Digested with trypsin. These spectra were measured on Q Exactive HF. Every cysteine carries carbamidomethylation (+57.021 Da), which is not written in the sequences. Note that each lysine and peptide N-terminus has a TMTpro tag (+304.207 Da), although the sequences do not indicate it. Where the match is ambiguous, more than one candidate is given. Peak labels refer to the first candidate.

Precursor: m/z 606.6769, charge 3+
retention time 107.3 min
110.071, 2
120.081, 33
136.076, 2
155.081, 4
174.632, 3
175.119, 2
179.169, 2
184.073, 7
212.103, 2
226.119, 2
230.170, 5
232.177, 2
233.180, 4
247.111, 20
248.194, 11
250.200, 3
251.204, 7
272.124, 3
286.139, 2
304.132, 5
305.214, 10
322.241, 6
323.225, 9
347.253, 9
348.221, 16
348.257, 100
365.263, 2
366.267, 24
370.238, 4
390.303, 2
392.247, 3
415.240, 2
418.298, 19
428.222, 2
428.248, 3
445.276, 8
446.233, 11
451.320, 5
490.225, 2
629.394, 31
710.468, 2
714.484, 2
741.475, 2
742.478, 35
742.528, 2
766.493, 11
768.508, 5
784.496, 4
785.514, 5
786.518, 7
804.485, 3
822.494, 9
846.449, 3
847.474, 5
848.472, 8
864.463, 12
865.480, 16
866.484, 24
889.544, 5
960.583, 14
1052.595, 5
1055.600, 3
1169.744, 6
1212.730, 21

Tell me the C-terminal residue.
M, that is, methionine.

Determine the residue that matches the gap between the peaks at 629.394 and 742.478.
The distance between the peaks is 113.084, which fits the residue mass of leucine or isoleucine (L/I), 113.084.

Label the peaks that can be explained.
y2 +PM 247.111, y3 +G 304.132, b1 +I 418.298, b3 +PN 629.394, b4 +I 742.478, b5 +F 889.544, b6 +A 960.583, a1 390.303, a4 714.484, internal AGP 226.119, internal GDV 272.124, internal IGD 286.139, Imm-F 120.081, intact tag 305.214

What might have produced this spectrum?
IPNIFAIGDVVAGPM, high, 99%

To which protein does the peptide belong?
Dihydrolipoyl dehydrogenase, mitochondrial (Dld, Q6P6R2), residues 347 to 361.

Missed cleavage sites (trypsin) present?
No missed sites.

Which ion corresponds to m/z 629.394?
m/z 629.394 is due to b3, that is, the first 3 residues (IPN), charge 1+.

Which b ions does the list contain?
b1, b3, b4, b5 and b6.